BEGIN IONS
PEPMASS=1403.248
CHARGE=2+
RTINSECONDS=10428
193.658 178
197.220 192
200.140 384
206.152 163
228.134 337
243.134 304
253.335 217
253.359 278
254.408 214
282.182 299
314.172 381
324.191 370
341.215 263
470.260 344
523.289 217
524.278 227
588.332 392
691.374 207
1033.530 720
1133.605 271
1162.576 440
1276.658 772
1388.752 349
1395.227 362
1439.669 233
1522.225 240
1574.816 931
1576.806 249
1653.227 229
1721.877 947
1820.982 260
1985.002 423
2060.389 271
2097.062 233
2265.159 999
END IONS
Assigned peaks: 588.332 [y5], 1033.530 [y9], 1162.576 [y10], 1388.752 [y12], 1574.816 [y14], 1721.877 [y15], 1820.982 [y16], 2097.062 [y18], 2265.159 [y20], 228.134 [b2], 341.215 [b3], 470.260 [b4], 324.191 [b3-NH3], 523.289 [b5-H2O], 524.278 [b5-NH3], 691.374 [b7-H2O], 200.140 [a2], 243.134 [LE internal], 282.182 [PAL internal], 314.172 [LEA internal]
Possible identities:
  QVLEAPALYVFGELIEMSNIQELAK - 0.90
Mods: none | Explained intensity: 67% | Protein's organism: Nematostella vectensis | Observed mass: 2804.481 Da | Residues whose order the peaks leave open: Q1-V2, P6-A7, L8-Y9, G12-E13, M17-I20, Q21-K25

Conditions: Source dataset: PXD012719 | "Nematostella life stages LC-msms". Taxonomy: Nematostella vectensis. The peptides result from digestion with trypsin. Data were collected with HCD fragmentation on Q Exactive.